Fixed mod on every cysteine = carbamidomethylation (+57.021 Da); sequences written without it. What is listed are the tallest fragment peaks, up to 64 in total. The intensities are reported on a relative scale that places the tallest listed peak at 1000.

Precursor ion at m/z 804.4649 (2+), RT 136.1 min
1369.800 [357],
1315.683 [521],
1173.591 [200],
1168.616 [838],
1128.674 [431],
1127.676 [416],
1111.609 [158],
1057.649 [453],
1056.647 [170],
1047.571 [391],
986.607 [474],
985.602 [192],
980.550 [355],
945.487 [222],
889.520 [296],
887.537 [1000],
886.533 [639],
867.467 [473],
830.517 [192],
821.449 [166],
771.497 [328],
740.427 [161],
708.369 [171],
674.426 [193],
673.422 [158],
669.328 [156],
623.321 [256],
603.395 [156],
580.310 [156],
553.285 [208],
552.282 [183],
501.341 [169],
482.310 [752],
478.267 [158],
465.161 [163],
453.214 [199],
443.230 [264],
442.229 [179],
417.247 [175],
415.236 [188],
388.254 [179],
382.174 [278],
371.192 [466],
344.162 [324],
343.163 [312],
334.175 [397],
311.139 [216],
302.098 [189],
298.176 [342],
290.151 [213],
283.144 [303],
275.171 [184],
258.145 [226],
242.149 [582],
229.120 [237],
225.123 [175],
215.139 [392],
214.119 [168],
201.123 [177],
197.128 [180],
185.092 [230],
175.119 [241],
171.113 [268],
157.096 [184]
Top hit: AVYFAAVGGVATLLQK (confident)
Modifications: none | Formula: C76H122N18O20 | Mass error: +4.3 ppm | Bonds covered: 10 of 15 | Organism: Aquifex aeolicus | Observed mass: 1606.915 Da | Order taken from the database: A1-V2, G8-V10, A11-T12, Q15-K16
Marked peaks: 171.113 [b2] | 258.145 [y2-17] | 275.171 [y2] | 334.175 [b3] | 388.254 [y3] | 501.341 [y4] | 552.282 [b5] | 623.321 [b6] | 673.422 [y6] | 886.533 [y9] | 985.602 [y10] | 1056.647 [y11] | 1127.676 [y12] | 1128.674 [y12+i]

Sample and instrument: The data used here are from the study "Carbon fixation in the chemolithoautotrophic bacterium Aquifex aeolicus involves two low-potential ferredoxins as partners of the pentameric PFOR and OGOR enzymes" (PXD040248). The sample was sourced from Aquifex aeolicus. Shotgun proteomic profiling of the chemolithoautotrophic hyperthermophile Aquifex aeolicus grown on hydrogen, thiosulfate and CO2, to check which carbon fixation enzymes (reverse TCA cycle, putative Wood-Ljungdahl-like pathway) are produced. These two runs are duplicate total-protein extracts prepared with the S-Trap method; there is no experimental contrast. Experimental condition: strain: VF5; material: cells; medium: SME mineral medium with thiosulfate under H2/CO2; time: late exponential phase; extract: total protein extract (5% SDS), S-Trap digestion. Digestion was done with trypsin. Data were collected with HCD fragmentation on Q Exactive.